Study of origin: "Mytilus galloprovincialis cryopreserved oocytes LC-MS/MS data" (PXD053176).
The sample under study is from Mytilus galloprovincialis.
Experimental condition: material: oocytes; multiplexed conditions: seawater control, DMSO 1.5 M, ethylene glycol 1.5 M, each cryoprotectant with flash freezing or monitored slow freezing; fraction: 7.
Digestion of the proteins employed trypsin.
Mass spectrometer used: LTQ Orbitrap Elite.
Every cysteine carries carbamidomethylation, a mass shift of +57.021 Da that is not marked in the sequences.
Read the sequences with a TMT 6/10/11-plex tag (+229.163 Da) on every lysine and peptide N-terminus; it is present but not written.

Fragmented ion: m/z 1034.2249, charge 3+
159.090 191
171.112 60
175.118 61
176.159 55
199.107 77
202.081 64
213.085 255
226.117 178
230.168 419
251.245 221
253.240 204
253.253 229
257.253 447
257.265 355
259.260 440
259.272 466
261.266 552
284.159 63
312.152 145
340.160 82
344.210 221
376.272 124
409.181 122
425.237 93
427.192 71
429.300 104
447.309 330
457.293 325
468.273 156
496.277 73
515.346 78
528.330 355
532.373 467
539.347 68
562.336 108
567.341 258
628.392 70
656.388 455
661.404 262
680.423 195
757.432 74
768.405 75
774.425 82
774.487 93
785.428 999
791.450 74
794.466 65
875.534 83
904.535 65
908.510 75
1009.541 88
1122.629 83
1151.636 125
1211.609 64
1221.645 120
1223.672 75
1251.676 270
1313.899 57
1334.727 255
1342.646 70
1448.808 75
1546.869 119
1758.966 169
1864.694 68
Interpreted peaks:
ion	m/z
W immonium	159.090
cleaved tag	230.168
y1	376.272
y2-H2O	429.300
y2	447.309
b2	468.273
b7-H2O++	496.277
a3	539.347
y3	562.336
b3	567.341
y4	661.404
b4	680.423
y5	774.487
b5	794.466
y6	875.534
b6	908.510
b8	1122.629
y8	1151.636
b9	1251.676
y10-NH3	1334.727
Peptide: THVINNTIEPTWNSIFETIVDAK
Conf.: 0.99
Also possible: none
Modified residues: only the fixed ones | Mass error: -3.8 ppm | Cleavages seen: 14 of 22 | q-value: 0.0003 | From protein: Extended synaptotagmin-2 (MGAL_10B067209, A0A8B6FLN2) | Residues: 225-247 | Protein's organism: Mytilus galloprovincialis | Observed mass: 3099.653 Da | Residues the ladder does not order: T1-H2, T7-I8, P10-I15, F16-E17